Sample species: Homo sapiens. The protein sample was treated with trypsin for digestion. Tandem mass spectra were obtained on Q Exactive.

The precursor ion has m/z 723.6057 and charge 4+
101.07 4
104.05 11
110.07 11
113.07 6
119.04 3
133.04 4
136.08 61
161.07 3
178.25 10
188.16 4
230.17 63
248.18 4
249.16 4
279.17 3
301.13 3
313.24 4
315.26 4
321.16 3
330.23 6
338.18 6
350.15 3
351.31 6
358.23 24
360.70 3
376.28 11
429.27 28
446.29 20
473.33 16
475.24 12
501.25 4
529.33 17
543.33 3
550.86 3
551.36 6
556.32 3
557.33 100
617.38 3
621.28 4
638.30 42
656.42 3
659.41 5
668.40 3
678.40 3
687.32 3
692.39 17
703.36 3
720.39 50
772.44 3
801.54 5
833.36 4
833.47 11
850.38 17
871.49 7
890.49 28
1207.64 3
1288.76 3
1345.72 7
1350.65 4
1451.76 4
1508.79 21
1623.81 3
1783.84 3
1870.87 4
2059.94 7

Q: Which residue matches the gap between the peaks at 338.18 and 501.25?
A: The peaks are 163.07 apart, matching tyrosine (Y) with residue mass 163.06.

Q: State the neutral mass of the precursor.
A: With 1.00728 as the proton mass, (m/z − 1.00728) × 4 = 2890.394 Da.

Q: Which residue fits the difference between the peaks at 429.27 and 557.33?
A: The two peaks differ by 128.06; this matches glutamine (Q), residue mass 128.06.

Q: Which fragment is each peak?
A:
ion	m/z
y2 +RY	338.18
y3 +Y	501.25
y4 +H	638.30
y6 +PD	850.38
y7 +K[+229.1629]	1207.64
y9 +PF	1451.76
y10 +G	1508.79
y11 +D	1623.81
y12 +C[+57.0215]	1783.84
y13 +S	1870.87
b1 +[+229.1629]-Q	358.23
b2 +A	429.27
b3 +Q	557.33
b4 +Y	720.39
b5 +L	833.47
b6 +G	890.49
y2-NH3	321.16
y4-NH3	621.28
y6-NH3	833.36
b4-NH3	703.36
a1	330.23
a3	529.33
a4	692.39
HY internal	301.13
PDH internal	350.15
GPFK[+229.1629] internal	659.41
imm(M)	104.05
imm(H)	110.07
imm(Y)	136.08
tag ion	230.17

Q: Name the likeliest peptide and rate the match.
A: [+229.1629]-QAQYLGMSC[+57.0215]DGPFK[+229.1629]PDHYRY - 99%

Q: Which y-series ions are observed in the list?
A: y2, y3, y4, y6, y7, y9, y10, y11, y12 and y13.

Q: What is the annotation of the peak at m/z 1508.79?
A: m/z 1508.79 is y10: the last 10 residues (GPFKPDHYRY), charge 1+.

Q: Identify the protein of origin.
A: Adenosylhomocysteinase (AHCY, P23526), residues 413 to 432.